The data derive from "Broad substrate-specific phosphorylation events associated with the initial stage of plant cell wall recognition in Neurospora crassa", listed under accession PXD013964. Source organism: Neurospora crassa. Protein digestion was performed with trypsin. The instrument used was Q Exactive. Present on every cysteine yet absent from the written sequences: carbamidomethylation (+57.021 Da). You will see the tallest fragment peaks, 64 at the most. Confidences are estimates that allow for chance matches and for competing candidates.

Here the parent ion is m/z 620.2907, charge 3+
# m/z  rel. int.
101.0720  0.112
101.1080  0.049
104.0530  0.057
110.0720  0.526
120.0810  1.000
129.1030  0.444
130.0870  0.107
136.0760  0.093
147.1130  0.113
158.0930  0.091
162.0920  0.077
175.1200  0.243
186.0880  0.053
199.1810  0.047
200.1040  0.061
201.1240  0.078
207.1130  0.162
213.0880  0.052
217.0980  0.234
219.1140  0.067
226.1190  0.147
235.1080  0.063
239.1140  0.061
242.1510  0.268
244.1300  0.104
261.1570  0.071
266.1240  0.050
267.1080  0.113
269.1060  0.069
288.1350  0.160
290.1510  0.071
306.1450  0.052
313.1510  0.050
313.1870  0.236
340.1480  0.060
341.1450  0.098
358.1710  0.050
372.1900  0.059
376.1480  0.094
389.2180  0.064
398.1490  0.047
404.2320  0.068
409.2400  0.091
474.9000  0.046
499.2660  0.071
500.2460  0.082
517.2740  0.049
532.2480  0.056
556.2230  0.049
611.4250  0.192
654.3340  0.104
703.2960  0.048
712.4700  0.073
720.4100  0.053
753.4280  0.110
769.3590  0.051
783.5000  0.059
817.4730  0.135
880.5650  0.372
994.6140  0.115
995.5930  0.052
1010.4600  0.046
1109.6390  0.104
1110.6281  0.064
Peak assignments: imm. Q 101.0720 | imm. K 101.1080 | imm. M 104.0530 | imm. H 110.0720 | imm. F 120.0810 | y1-H2O 129.1030 | y1-NH3 130.0870 | y1 147.1130 | a2 207.1130 | b2-H2O 217.0980 | b2 235.1080 | HE-CO internal 239.1140 | y2-NH3 244.1300 | y2 261.1570 | HQ internal 266.1240 | HE internal 267.1080 | MH internal 269.1060 | b3-H2O 288.1350 | b3 306.1450 | y3-NH3 372.1900 | y3 389.2180 | MHE internal 398.1490 | y4-H2O 499.2660 | y4-NH3 500.2460 | y4 517.2740 | y5 654.3340 | b6 703.2960
Candidate: FSAMHEFQNLHQQNK
Confidence: near certain, 99%
Other possibilities: none
PTMs: none | Formula: C81H119N25O24S | Calculated mass: 1857.8581 Da | Explained intensity: 53% | Cleavages seen: 8 of 14 | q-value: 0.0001 | From protein: Glycogen [starch] synthase (gsy-1, O93869) | Position in protein: 273-287 | Taxon: Neurospora crassa | Order not shown by the fragments: F1-S2, M4-E6, F7-L10